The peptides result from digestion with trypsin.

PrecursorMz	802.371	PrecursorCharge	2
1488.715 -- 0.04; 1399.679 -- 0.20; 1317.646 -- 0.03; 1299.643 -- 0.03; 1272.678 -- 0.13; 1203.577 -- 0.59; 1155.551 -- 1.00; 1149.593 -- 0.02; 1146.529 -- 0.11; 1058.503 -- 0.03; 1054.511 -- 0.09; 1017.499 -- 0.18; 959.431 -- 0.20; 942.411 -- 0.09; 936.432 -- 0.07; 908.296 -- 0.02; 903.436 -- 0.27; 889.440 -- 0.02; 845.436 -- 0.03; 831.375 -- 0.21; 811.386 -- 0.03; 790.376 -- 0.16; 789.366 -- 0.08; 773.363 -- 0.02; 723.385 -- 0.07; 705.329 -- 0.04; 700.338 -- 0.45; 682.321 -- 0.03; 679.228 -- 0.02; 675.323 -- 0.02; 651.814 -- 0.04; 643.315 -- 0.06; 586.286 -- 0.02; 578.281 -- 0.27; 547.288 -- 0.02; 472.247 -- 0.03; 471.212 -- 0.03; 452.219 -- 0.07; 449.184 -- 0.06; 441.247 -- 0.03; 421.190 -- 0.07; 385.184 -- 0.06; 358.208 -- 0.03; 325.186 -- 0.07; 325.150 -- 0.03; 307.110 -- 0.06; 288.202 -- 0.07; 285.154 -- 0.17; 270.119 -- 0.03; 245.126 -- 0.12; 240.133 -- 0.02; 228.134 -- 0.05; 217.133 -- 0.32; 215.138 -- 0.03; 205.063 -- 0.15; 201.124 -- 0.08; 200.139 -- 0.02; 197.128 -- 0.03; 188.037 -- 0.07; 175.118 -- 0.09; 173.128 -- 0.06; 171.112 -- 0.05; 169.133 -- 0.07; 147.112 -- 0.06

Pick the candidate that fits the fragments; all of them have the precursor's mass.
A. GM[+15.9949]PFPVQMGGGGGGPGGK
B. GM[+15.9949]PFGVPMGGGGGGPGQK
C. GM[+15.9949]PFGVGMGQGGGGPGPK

Best fit: A

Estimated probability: 99%
Peak annotations:
147.112: y1+
169.133: int. PV-CO
197.128: int. PV
200.139: int. VQ-CO
205.063: b2+
217.133: int. PF-CO
228.134: int. VQ
245.126: int. PF
325.186: int. PVQ
358.208: y4+
385.184: b4-CH4SO+
421.190: a4+
441.247: int. PFPV
449.184: b4+
472.247: y6+
578.281: y14++
586.286: y8+
643.315: y9+
651.814: y15++
700.338: y10+
773.363: b7+
831.375: y11+
942.411: y12-NH3+
959.431: y12+
1058.503: y13+
1155.551: y14+
1399.679: y16+